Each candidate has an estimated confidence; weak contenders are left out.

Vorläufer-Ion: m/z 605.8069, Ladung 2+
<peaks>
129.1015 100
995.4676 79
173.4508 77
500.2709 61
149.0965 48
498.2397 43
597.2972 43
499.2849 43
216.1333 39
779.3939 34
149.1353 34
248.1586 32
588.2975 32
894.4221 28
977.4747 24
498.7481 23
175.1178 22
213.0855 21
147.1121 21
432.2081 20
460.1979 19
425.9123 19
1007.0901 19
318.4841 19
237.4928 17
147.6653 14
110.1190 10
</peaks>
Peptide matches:
#1 SKTDEAFKER - high, 90%
Formula: C51H83N15O19; Error: +0.2 ppm; Intensity explained: 35%; Source protein: Arginine--tRNA ligase (argS, A0ABV1DBB9); Organism: Enterocloster hominis; Neutral mass: 1209.599 Da
Labelled peaks:
y8: 995.4676
y8(2+): 498.2397
parent-NH3(2+): 597.2972
b2: 216.1333
y6: 779.3939
y7: 894.4221
y8-H2O: 977.4747
y1: 175.1178
b4: 432.2081

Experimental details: Experimental condition: material: cell lysate; treatment: vehicle (DMSO); time: 4 h. The enzyme used for digestion was trypsin. MS used: Orbitrap Fusion.